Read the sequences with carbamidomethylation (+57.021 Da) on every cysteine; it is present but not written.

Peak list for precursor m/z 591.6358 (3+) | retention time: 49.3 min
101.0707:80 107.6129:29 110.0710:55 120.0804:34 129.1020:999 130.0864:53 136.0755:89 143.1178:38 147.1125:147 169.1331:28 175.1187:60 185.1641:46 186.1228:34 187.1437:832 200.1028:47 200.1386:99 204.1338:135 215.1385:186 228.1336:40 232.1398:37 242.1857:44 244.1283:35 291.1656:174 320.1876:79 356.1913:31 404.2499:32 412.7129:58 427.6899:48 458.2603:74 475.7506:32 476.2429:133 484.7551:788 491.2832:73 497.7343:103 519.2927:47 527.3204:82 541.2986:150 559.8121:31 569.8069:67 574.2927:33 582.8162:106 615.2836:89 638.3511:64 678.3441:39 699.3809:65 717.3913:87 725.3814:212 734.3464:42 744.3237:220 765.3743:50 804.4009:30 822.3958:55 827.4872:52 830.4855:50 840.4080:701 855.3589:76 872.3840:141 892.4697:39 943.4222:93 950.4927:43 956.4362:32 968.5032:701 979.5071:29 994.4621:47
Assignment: NIKYPTIAQEN[Ammonia-loss]GTQGR - 45% / NIKYPTIAQENGTQ[Ammonia-loss]GR - 25%
Same sequence; the site is what is uncertain.
Neutral mass: 1771.886 Da
Assignments, assuming the first: 175.1187 = y1, 232.1398 = y2, 615.2836 = y6, 744.3237 = y7, 872.3840 = y8, 943.4222 = y9, 228.1336 = b2, 519.2927 = b4, 717.3913 = b6, 855.3589 = y8-NH3, 427.6899 = y8-H2O 2+, 699.3809 = b6-H2O, 200.1386 = a2, 101.0707 = immonium Q, 136.0755 = immonium Y

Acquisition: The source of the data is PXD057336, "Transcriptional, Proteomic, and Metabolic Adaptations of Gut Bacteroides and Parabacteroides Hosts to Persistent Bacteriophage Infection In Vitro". Proteolysis was carried out with trypsin. Instrument and fragmentation method: Orbitrap Exploris 480, HCD.